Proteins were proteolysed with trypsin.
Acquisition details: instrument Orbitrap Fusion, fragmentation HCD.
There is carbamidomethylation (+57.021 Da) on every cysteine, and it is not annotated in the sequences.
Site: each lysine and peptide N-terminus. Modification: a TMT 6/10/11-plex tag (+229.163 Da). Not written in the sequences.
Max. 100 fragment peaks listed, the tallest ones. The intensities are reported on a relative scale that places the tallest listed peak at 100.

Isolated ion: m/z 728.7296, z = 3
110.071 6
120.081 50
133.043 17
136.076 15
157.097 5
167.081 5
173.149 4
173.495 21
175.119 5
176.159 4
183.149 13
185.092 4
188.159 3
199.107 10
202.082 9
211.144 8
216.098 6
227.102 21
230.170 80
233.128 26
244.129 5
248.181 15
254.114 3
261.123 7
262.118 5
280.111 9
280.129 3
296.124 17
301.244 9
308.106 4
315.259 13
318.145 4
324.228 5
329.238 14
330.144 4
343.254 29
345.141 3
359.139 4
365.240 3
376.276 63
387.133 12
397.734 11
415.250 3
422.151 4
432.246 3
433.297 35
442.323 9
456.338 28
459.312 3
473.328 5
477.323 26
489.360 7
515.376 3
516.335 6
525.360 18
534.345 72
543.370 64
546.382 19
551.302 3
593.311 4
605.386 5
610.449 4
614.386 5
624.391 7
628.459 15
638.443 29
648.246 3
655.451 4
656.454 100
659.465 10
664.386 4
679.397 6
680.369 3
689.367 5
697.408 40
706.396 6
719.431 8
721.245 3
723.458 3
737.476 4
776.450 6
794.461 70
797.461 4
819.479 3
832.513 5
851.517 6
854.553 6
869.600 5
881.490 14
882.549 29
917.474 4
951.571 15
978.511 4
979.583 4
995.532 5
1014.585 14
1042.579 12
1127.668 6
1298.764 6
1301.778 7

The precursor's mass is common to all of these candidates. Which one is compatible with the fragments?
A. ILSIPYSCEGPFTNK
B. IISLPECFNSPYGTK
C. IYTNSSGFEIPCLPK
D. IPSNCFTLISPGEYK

Candidate B: IISLPECFNSPYGTK. b and y ions matched: 5 for A, 14 for B, 3 for C and 2 for D.

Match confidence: 99%
Identified fragments: 376.276: y1, 477.323: y2, 534.345: y3, 697.408: y4, 794.461: y5, 397.734: y5^2, 881.490: y6, 995.532: y7, 343.254: b1, 456.338: b2, 543.370: b3, 656.454: b4, 882.549: b6, 1042.579: b7, 459.312: y2-H2O, 516.335: y3-H2O, 679.397: y4-H2O, 776.450: y5-H2O, 432.246: y6-H2O^2, 978.511: y7-NH3, 525.360: b3-H2O, 638.443: b4-H2O, 315.259: a1, 515.376: a3, 628.459: a4, 854.553: a6, 1014.585: a7, 157.097: SP-CO internal, 167.081: SP-H2O internal, 183.149: LP-CO internal, 185.092: SP internal, 199.107: PE-CO internal, 202.082: NS internal, 211.144: LP internal, 227.102: PE internal, 233.128: PY-CO internal, 261.123: PY internal, 262.118: FN internal, 280.111: CF-CO internal, 308.106: CF internal, 318.145: PYG internal, 387.133: PEC internal, 422.151: CFN internal, 648.246: PECFN internal, 120.081: F immonium, 133.043: C(cam) immonium, 136.076: Y immonium, 230.170: cleaved tag